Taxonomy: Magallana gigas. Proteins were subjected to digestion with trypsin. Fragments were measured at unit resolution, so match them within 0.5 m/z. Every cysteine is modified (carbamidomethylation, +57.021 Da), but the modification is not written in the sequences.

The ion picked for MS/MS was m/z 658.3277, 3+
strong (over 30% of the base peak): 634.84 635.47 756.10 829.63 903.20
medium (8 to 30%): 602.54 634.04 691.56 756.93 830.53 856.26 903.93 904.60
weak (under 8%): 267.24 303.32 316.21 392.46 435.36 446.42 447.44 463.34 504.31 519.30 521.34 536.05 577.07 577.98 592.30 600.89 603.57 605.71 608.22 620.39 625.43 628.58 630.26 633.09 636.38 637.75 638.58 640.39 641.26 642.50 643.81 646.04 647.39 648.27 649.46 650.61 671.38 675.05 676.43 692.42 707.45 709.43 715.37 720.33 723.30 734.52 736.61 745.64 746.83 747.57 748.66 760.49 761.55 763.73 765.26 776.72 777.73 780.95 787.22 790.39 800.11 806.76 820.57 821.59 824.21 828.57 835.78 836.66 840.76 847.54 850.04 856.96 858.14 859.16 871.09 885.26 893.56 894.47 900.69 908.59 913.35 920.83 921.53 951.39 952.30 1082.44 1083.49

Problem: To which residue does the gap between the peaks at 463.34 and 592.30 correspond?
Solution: It works out to 128.96, which fits glutamate (E) (residue mass 129.04).

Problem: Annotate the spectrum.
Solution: 519.30 is y5; 647.39 is y6 +K; 760.49 is y7 +L; 634.04 is y11 2+; 691.56 is y12 2+ +D; 756.10 is y13 2+ +E; 829.63 is y14 2+ +F; 903.20 is y15 2+ +F; 602.54 is y15 3+; 634.84 is y16 3+ +P; 316.21 is b3 +APF; 463.34 is b4 +F; 592.30 is b5 +E; 1082.44 is b9; 856.26 is b15-NH3 2+; 648.27 is y6 isotope; 1083.49 is b9 isotope

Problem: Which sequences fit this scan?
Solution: APFFEDLFDMLKSEGVK (high)

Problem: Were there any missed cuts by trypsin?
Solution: 1 found, after K12.

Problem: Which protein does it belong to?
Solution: Delta-1-pyrroline-5-carboxylate synthase (A0A8W8IKS0), residues 631 to 647; it is shared, with other genes numbering 2.

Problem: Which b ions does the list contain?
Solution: b3, b4, b5 and b9.